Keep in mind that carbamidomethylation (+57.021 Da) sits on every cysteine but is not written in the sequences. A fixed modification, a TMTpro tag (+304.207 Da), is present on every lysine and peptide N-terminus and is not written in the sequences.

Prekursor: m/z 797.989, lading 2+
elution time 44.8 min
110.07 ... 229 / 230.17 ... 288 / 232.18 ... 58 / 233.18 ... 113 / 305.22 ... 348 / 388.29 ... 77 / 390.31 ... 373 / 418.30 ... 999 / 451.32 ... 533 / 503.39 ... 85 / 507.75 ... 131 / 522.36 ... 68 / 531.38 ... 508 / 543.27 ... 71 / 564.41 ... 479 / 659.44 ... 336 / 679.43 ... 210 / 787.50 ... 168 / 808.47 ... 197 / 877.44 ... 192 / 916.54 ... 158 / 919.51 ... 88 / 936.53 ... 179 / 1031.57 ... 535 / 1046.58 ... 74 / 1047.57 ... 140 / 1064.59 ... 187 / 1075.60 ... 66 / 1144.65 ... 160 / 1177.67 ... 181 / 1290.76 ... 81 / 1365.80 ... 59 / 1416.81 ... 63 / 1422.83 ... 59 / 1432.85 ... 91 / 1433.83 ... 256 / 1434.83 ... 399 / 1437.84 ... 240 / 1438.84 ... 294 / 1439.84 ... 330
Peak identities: 305.22 intact tag | 390.31 a1 | 418.30 b1 | 451.32 y1 | 503.39 a2 | 531.38 b2 | 564.41 y2 | 659.44 b3 | 679.43 y3 | 787.50 b4 | 808.47 y4 | 916.54 b5 | 919.51 y5-NH3 | 936.53 y5 | 1031.57 b6 | 1046.58 y6-H2O | 1047.57 y6-NH3 | 1064.59 y6 | 1144.65 b7 | 1177.67 y7
Possible peptides:
* LIQQEDIK (very high, 99%)
Modifications: only the fixed ones
Chemical formula: C59[13C]14H125N13[15N]4O21
Calculated monoisotopic mass: 1593.9587 Da
Intensity explained: 65%
Backbone bonds with an ion: 7 of 7
Neutral mass: 1593.963 Da

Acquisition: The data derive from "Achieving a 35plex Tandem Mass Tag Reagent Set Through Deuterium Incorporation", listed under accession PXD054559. Taxon: Homo sapiens. Experimental condition: material: cells. The digest was prepared with trypsin. Fragmentation type: HCD.